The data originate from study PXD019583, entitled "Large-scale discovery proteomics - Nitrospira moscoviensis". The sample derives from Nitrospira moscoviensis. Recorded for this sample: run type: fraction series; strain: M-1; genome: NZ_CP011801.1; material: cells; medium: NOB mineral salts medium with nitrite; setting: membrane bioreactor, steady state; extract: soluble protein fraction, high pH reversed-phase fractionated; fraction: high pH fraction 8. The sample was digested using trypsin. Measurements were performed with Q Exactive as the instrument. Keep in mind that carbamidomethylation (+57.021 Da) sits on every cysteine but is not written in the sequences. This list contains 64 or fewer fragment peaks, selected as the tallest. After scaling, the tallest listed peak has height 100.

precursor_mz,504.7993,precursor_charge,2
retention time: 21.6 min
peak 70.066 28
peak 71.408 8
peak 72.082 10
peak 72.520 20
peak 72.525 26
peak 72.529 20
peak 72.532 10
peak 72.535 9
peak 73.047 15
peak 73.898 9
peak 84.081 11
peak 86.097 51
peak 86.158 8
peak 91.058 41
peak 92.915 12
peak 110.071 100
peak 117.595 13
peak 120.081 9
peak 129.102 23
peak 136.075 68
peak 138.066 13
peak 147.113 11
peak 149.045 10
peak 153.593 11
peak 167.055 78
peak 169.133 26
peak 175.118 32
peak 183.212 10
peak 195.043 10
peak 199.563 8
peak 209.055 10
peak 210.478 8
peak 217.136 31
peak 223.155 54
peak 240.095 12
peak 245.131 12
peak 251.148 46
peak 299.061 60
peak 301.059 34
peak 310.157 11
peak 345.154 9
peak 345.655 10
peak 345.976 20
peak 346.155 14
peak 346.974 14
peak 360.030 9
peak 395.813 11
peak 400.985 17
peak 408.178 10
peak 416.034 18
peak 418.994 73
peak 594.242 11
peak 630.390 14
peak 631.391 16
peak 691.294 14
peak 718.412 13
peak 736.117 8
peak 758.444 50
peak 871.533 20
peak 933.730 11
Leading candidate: HLQASIIAR (confidence 99%)
PTMs: none
Molecular formula: C44H77N15O12
Backbone bonds with an ion: 4 of 8
Protein: protein-secreting ATPase (gspE, A0A0K2GD48)
Location: 272-280
Taxon: Nitrospira moscoviensis
Neutral mass: 1007.584 Da
Residues whose order the peaks leave open: A4-A8
Matched peaks: 175.118 (y1 +R) | 630.390 (y6) | 758.444 (y7 +Q) | 871.533 (y8 +L) | 251.148 (b2 +HL) | 223.155 (a2) | 86.097 (L/I immonium) | 110.071 (H immonium)